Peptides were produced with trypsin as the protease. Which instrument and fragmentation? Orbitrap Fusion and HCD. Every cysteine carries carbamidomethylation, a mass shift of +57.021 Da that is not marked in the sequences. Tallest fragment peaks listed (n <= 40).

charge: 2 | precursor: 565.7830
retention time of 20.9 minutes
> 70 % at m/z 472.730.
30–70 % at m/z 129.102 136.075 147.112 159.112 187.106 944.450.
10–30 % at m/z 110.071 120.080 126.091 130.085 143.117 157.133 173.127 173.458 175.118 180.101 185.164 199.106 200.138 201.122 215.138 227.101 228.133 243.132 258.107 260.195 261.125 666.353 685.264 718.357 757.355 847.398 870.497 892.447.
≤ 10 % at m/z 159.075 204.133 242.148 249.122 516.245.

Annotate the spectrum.
147.112 = y1, 260.195 = y2, 718.357 = y6, 847.398 = y7, 944.450 = y8, 472.730 = y8 2+, 516.245 = y9 2+, 187.106 = b2, 129.102 = y1-H2O, 130.085 = y1-NH3, 159.112 = a2, 199.106 = internal-PE-CO, 215.138 = internal-EL-CO, 227.101 = internal-PE, 243.132 = internal-EL, 685.264 = internal-PEEAEE

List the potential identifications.
VSPEEAEELK
ID confidence: confident, 99%

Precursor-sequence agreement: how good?
theoretical_mz=565.7824; error=+1.0 ppm.

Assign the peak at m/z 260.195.
For m/z 260.195, the assignment is y2: the last 2 residues (LK), charge 1+.